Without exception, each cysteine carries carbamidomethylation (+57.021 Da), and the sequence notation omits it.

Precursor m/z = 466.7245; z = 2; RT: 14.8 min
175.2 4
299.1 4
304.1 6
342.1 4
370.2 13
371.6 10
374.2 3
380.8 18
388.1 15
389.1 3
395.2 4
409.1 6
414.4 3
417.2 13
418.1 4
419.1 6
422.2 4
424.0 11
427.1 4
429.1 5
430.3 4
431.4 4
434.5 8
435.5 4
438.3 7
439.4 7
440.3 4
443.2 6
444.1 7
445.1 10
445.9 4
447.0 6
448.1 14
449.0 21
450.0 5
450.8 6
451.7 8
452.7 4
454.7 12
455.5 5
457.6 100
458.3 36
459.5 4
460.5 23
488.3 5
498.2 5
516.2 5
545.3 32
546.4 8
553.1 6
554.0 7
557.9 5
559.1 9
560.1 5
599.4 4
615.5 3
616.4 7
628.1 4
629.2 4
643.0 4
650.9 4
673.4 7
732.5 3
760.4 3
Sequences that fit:
* GDSGAGALER: 99%
Modifications: none; Chemical formula: C36H61N13O16; Calculated monoisotopic mass: 931.4359 Da; Backbone bonds with an ion: 8 of 9; Neutral mass: 931.434 Da; Peptide ends: one end was not made by the enzyme; Residues whose order the peaks leave open: G1-D2
Interpreted peaks:
y1	175.2
y2	304.1
y3	417.2
y4	488.3
y5	545.3
y6	616.4
y7	673.4
y8	760.4
y8^2+	380.8
b5	388.1
b6	445.1
b7	516.2
b4-H2O	299.1
b5-H2O	370.2
b6-H2O	427.1
b7-H2O	498.2
p-H2O^2+	457.6
b5 isotope	389.1
y3 isotope	418.1
b6 isotope	445.9
y5 isotope	546.4

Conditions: Sample conditions: run type: standard; material: synthetic tryptic peptide pool. For these measurements the instrument was Orbitrap Fusion ETD and fragmentation was done by CID. Fragments were measured at unit resolution, so match them within 0.5 m/z. Sample: chemically synthesised peptides.